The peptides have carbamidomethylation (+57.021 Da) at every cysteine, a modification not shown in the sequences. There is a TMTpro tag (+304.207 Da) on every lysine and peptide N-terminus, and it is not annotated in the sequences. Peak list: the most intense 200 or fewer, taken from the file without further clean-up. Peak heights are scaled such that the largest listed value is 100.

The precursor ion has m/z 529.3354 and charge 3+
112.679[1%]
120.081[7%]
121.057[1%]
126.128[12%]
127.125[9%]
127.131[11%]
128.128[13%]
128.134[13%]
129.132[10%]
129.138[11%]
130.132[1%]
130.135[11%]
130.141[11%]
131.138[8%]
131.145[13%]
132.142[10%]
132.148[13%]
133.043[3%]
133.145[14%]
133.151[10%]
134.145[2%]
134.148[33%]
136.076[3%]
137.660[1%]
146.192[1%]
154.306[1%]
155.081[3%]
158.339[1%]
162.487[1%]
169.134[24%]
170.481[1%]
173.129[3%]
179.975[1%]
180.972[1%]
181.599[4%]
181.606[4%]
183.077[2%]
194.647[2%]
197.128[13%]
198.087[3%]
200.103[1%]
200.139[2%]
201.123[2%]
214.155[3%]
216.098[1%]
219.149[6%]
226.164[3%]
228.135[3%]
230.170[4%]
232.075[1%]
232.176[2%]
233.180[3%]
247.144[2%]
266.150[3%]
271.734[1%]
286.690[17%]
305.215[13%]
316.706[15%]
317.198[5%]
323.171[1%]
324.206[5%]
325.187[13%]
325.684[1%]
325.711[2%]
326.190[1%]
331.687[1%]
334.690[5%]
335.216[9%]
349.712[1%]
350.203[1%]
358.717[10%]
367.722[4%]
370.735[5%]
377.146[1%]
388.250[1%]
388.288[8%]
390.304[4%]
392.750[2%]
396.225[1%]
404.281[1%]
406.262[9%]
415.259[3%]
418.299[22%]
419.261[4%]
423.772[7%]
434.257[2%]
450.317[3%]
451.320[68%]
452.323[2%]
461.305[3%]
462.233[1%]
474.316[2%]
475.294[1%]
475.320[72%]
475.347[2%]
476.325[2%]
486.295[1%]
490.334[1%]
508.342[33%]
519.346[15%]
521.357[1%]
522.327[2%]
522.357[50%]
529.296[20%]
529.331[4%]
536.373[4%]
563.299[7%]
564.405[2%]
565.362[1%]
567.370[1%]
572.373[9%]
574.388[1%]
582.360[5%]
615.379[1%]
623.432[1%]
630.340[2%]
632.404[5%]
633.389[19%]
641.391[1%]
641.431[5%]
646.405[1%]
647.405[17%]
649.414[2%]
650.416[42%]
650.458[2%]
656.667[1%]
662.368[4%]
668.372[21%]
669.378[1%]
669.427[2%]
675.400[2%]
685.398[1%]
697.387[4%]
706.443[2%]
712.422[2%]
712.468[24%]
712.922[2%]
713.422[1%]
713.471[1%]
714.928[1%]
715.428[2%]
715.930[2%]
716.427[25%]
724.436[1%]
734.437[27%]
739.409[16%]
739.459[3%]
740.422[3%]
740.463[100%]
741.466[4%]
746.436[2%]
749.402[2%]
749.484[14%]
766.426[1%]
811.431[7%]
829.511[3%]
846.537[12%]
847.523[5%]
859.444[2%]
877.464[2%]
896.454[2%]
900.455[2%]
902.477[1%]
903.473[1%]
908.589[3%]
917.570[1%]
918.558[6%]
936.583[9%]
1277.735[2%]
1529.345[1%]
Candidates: {"LGPPAPVQAK": 0.99}
Modified residues: only the fixed ones | Chemical formula: C61[13C]14H126N14[15N]4O18 | Mass error: -0.3 ppm | Share of listed intensity explained: 62% | Bond coverage: 9 of 9 | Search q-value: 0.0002 | Protein match: Fibulin-2 (Fbln2, P37889) | Location: 254-263 | Protein's organism: Mus musculus | Peptide ends: one end was not made by the enzyme | Order taken from the database: none
Assigned peaks: 451.320 = y1; 226.164 = y1^2; 522.357 = y2; 650.416 = y3; 325.711 = y3^2; 749.484 = y4; 846.537 = y5; 423.772 = y5^2; 917.570 = y6; 418.299 = b1; 475.320 = b2; 572.373 = b3; 669.427 = b4; 740.463 = b5; 936.583 = b7; 632.404 = y3-H2O; 633.389 = y3-NH3; 317.198 = y3-NH3^2; 829.511 = y5-NH3; 415.259 = y5-NH3^2; 390.304 = a1; 641.431 = a4; 712.468 = a5; 908.589 = a7; 155.081 = GP internal; 169.134 = PV-CO internal; 197.128 = PV internal; 200.103 = QA internal; 200.139 = VQ-CO internal; 228.135 = VQ internal; 266.150 = PPA internal; 323.171 = GPPA internal; 325.187 = PVQ internal; 396.225 = APVQ internal; 305.215 = intact tag; 126.128 = reporter; 127.125 = reporter; 127.131 = reporter; 128.128 = reporter; 128.134 = reporter; 129.132 = reporter; 129.138 = reporter; 130.132 = reporter; 130.135 = reporter; 130.141 = reporter; 131.138 = reporter; 131.145 = reporter; 132.142 = reporter; 132.148 = reporter; 133.145 = reporter; 133.151 = reporter; 134.145 = reporter; 134.148 = reporter; 326.190 = PVQ internal M+1; 452.323 = y1 M+1; 476.325 = b2 M+1; 713.471 = a5 M+1; 741.466 = b5 M+1

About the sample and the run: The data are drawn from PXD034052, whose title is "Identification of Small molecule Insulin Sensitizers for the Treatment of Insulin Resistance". The sample derives from Mus musculus. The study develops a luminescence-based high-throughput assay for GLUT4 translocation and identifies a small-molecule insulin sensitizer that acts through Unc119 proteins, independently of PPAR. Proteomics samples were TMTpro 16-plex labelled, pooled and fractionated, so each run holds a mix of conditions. Experimental condition: multiplex: pooled TMTpro-16plex channels of mixed experimental conditions. Protease used: trypsin. The instrument was Orbitrap Eclipse, and the fragmentation method was HCD.